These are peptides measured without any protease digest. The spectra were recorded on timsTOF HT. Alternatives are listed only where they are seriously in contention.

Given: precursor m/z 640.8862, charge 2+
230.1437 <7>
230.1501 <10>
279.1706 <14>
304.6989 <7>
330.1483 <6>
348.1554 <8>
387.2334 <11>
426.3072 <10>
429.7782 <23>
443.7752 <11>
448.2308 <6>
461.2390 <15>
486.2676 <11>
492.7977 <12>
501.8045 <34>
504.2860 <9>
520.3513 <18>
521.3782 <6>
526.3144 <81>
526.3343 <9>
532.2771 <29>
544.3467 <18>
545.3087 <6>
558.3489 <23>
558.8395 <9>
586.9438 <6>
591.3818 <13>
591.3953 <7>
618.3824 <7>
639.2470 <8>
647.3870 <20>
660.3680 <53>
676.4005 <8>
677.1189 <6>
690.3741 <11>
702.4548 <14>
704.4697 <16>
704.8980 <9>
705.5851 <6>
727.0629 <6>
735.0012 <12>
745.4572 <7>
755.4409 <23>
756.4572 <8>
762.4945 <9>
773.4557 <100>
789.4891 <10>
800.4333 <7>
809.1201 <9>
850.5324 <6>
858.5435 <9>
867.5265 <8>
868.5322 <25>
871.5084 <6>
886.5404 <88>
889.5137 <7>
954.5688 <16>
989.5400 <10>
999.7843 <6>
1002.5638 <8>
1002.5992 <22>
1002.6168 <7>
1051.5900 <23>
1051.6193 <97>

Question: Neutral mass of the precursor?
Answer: The expression (m/z − 1.00728) × 2 evaluates to 1279.758 Da.

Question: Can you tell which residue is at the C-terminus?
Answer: Phenylalanine, i.e. F.

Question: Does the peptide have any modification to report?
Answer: None to report.

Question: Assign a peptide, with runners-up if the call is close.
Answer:
- TKPSYLAKLIF, probability 99%

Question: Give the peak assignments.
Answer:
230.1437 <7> [unassigned]
230.1501 <10> [b2]
279.1706 <14> [y2]
304.6989 <7> [unassigned]
330.1483 <6> [unassigned]
348.1554 <8> [PSY internal]
387.2334 <11> [unassigned]
426.3072 <10> [LAKL internal]
429.7782 <23> [unassigned]
443.7752 <11> [unassigned]
448.2308 <6> [unassigned]
461.2390 <15> [PSYL internal]
486.2676 <11> [unassigned]
492.7977 <12> [b9-H2O^2]
501.8045 <34> [b9^2]
504.2860 <9> [unassigned]
520.3513 <18> [y4]
521.3782 <6> [unassigned]
526.3144 <81> [y9^2]
526.3343 <9> [unassigned]
532.2771 <29> [PSYLA internal]
544.3467 <18> [unassigned]
545.3087 <6> [unassigned]
558.3489 <23> [b10^2]
558.8395 <9> [unassigned]
586.9438 <6> [unassigned]
591.3818 <13> [y5]
591.3953 <7> [unassigned]
618.3824 <7> [unassigned]
639.2470 <8> [unassigned]
647.3870 <20> [unassigned]
660.3680 <53> [PSYLAK internal]
676.4005 <8> [unassigned]
677.1189 <6> [unassigned]
690.3741 <11> [b6]
702.4548 <14> [unassigned]
704.4697 <16> [y6]
704.8980 <9> [unassigned]
705.5851 <6> [unassigned]
727.0629 <6> [unassigned]
735.0012 <12> [unassigned]
745.4572 <7> [unassigned]
755.4409 <23> [unassigned]
756.4572 <8> [unassigned]
762.4945 <9> [unassigned]
773.4557 <100> [unassigned]
789.4891 <10> [unassigned]
800.4333 <7> [unassigned]
809.1201 <9> [unassigned]
850.5324 <6> [unassigned]
858.5435 <9> [unassigned]
867.5265 <8> [y7]
868.5322 <25> [unassigned]
871.5084 <6> [b8-H2O]
886.5404 <88> [unassigned]
889.5137 <7> [b8]
954.5688 <16> [y8]
989.5400 <10> [unassigned]
999.7843 <6> [unassigned]
1002.5638 <8> [unassigned]
1002.5992 <22> [b9]
1002.6168 <7> [unassigned]
1051.5900 <23> [unassigned]
1051.6193 <97> [y9]

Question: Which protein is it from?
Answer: Ras GTPase-activating-like protein IQGAP2 (Iqgap2, Q3UQ44), residues 894 to 904.

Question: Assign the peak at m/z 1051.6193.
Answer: The signal at m/z 1051.6193 corresponds to y9, namely the last 9 residues (PSYLAKLIF), charge 1+.